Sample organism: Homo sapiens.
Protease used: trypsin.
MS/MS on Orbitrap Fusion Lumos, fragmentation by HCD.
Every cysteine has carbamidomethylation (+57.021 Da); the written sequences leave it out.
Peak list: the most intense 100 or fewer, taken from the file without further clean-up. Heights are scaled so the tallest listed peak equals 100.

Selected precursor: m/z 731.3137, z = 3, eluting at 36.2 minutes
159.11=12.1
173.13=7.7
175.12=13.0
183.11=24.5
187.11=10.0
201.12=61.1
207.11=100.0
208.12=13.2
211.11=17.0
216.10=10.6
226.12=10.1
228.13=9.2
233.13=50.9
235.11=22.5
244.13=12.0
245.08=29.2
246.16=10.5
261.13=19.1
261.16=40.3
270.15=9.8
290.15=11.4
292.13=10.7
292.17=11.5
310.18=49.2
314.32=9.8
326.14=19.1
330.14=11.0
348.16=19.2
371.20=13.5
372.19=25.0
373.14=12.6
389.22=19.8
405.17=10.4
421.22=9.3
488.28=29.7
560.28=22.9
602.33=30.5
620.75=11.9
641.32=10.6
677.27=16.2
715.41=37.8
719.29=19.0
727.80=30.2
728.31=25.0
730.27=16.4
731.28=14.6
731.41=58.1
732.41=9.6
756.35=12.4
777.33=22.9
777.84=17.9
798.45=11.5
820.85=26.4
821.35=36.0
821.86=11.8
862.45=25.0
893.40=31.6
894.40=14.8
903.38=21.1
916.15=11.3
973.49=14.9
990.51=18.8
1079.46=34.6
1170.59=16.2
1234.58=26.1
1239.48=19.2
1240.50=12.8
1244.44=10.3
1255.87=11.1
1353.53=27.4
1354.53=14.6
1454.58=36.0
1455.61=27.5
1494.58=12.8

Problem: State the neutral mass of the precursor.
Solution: 2190.919 Da, which is the difference m/z − 1.00728 multiplied by 3.

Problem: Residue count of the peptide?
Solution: 19 residues in total.

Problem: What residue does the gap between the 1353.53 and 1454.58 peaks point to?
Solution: Taking the difference yields 101.05, in agreement with threonine (T), residue mass 101.05.

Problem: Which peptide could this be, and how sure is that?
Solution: AYGPYSVTNCGEHDTTEYK, 0.99

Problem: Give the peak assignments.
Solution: a2 207.11; a2 M+1 208.12; y3-18(2+) 211.11; b2 235.11; b3 292.13; y2-18 292.17; y2 310.18; int. PYS-18 330.14; int. PYS 348.16; y3-18 421.22; y5 641.32; y11(2+) 677.27; y12-17(2+) 719.29; y12(2+) 727.80; y12(2+) M+1 728.31; y6 756.35; y13(2+) 777.33; y13(2+) M+1 777.84; y14(2+) 820.85; y14(2+) M+1 821.35; y14(2+) M+2 821.86; y7 893.40; y7 M+1 894.40; y9 1079.46; y10 1239.48; y10 M+1 1240.50; y11 1353.53; y11 M+1 1354.53; y12 1454.58

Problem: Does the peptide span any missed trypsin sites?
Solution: None present.

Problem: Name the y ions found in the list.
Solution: y2, y5, y6, y7, y9, y10, y11, y12, y13 and y14.

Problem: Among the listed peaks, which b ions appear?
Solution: b2 and b3.